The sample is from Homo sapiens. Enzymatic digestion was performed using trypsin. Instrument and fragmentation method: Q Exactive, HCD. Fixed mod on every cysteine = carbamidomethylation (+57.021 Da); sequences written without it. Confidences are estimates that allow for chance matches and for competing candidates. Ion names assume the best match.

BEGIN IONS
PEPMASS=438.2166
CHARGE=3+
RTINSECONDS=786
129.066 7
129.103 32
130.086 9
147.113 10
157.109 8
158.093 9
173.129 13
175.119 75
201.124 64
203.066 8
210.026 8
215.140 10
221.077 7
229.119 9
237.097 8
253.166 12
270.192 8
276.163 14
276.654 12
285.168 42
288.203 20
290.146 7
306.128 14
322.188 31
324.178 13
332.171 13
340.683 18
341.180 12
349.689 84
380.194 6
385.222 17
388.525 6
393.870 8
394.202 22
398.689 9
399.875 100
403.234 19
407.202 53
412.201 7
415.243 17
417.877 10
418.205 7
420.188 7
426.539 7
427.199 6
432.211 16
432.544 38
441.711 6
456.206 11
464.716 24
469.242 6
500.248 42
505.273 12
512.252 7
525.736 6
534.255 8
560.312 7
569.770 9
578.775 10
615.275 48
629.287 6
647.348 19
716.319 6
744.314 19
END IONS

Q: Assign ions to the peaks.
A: {"175.119": "y1 +R", "285.168": "y4^2 +HTR", "349.689": "y5^2 +E", "407.202": "y6^2 +D", "464.716": "y7^2 +N[+0.9840]", "399.875": "y9^3 +LR", "229.119": "b2 +DL", "385.222": "b3 +R", "500.248": "b4 +N[+0.9840]", "615.275": "b5 +D", "744.314": "b6 +E", "569.770": "b9^2 +HTR", "157.109": "y1-H2O", "158.093": "y1-NH3", "415.243": "y3-NH3", "276.163": "y4-H2O^2", "276.654": "y4-NH3^2", "340.683": "y5-H2O^2", "341.180": "y5-NH3^2", "398.689": "y6-NH3^2", "456.206": "y7-NH3^2", "534.255": "y8-NH3^2", "201.124": "a2", "716.319": "a6", "432.211": "p-H2O^3", "432.544": "p-NH3^3", "270.192": "internal LR"}

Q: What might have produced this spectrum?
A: DLRN[+0.9840]DEHTRR
Probability: 0.99